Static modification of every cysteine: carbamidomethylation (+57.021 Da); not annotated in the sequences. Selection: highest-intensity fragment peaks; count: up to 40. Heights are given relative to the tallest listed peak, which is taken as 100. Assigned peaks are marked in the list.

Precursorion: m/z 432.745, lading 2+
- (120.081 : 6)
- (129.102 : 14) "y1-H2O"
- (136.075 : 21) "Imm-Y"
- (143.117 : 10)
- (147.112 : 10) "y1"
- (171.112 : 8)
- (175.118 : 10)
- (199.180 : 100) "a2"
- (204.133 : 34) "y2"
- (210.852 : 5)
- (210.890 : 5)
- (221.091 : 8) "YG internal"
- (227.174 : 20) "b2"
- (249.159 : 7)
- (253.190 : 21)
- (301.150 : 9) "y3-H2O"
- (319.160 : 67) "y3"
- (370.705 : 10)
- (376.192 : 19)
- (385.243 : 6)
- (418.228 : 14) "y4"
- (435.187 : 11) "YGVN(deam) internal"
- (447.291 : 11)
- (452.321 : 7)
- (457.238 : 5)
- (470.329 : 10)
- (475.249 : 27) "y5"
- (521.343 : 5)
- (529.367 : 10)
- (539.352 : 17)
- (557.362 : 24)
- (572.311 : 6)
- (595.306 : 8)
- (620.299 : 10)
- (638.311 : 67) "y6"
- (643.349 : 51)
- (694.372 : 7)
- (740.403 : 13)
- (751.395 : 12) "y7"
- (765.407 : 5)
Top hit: IIYGVN(deam)GK
How sure: secure
Modified residues: deamidation on N6; Elemental formula: C40H65N9O12; Monoisotopic mass: 863.4753 Da; Share of listed intensity explained: 58%; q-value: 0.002; Neutral mass: 863.475 Da

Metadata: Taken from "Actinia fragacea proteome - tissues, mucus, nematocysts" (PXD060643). The analysed material came from Actinia fragacea. Peptides were generated by digestion with trypsin. Spectra from Q Exactive HF, fragmentation method HCD.